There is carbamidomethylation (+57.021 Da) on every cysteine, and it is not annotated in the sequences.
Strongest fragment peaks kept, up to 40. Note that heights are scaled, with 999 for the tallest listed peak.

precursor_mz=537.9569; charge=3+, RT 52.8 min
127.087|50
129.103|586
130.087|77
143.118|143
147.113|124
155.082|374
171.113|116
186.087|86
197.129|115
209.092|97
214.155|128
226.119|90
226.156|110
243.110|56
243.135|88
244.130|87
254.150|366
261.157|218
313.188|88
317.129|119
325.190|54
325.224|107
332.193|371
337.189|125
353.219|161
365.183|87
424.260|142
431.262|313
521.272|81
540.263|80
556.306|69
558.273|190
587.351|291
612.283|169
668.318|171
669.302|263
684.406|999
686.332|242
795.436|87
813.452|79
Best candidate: QIAMNAGLEPGVVANK
Probability: 0.99
Competing matches: n/a
Chemical formula: C69H118N20O22S | Calculated monoisotopic mass: 1610.8450 Da | Matched intensity: 87% | Bonds covered: 10 of 15 | Observed mass: 1610.849 Da | Stretches of unproven order: Q1-A3, M4-N5, A6-G7, G11-V12
Peak assignments: [(684.41, "y7"), (129.10, "y1-H2O"), (155.08, "int(PG)"), (332.19, "y3"), (254.15, "int(PGV)"), (431.26, "y4"), (587.35, "y6"), (669.30, "b7-NH3"), (686.33, "b7"), (261.16, "y2"), (558.27, "b5"), (668.32, "b7-H2O"), (612.28, "b6-NH3"), (353.22, "int(PGVV)"), (143.12, "int(GL-CO)"), (424.26, "int(PGVVA)"), (214.16, "a2"), (147.11, "y1"), (317.13, "int(AMN)"), (171.11, "int(GL)"), (243.14, "int(LE)"), (313.19, "b3"), (244.13, "y2-NH3"), (795.44, "y8-H2O"), (186.09, "int(NA)"), (540.26, "b5-H2O"), (813.45, "y8"), (130.09, "y1-NH3"), (243.11, "int(NAG)"), (127.09, "int(PG-CO)")]

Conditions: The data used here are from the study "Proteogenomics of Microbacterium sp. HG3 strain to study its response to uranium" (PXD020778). The sample originates from Microbacterium sp. The study examines the proteome of Microbacterium sp. HG3 exposed to 10 µM uranyl nitrate compared with unexposed control cultures. Samples were taken 30 min, 4 h and 24 h after exposure, and spectra were searched against a protein database derived from the strain's complete genome. Recorded for this sample: strain: HG3. The peptides come from proteins digested with trypsin. Analysis was carried out on Q Exactive HF.